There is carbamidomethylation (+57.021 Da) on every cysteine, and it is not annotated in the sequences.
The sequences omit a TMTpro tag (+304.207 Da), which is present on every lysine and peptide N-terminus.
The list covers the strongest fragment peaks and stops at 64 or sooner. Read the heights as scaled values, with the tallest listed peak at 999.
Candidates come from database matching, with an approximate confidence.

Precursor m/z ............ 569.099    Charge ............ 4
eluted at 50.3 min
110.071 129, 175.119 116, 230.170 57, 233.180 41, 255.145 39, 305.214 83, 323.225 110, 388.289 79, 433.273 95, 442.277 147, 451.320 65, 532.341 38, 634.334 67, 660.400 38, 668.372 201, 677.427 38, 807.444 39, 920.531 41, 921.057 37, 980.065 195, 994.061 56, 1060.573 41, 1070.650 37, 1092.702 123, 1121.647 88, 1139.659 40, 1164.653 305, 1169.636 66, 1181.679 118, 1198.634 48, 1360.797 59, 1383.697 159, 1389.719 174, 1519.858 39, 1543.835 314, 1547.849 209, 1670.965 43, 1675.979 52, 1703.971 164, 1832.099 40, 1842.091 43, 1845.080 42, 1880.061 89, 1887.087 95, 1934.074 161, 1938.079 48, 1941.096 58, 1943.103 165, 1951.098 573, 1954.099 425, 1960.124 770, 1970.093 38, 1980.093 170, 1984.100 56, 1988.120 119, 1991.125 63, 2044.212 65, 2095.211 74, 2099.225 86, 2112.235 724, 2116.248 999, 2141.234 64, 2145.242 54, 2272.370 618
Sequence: QVQKPFLRPELGPR (almost certain, 99%)
Mods: only the fixed ones
Monoisotopic mass: 2272.3665 Da
Precursor neutral mass: 2272.367 Da
Residues whose order the peaks leave open: P5-R8, P9-E10, L11-P13
Fragment matches: 175.119 = y1 +R | 442.277 = y4 +LGP | 668.372 = y6 +PE | 1181.679 = y10 | 921.057 = y13^2 +VQK | 433.273 = b1 +Q | 532.341 = b2 +V | 660.400 = b3 +Q | 1092.702 = b4 +K | 1832.099 = b10 | 255.145 = y2-NH3 | 807.444 = y7-NH3 | 920.531 = y8-NH3 | 1164.653 = y10-NH3 | 305.214 = tag ion

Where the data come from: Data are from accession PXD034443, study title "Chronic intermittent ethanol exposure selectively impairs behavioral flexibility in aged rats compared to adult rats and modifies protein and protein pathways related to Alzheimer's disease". Material from Rattus norvegicus was analysed. Digestion: trypsin. The mass spectrometer was Q Exactive HF.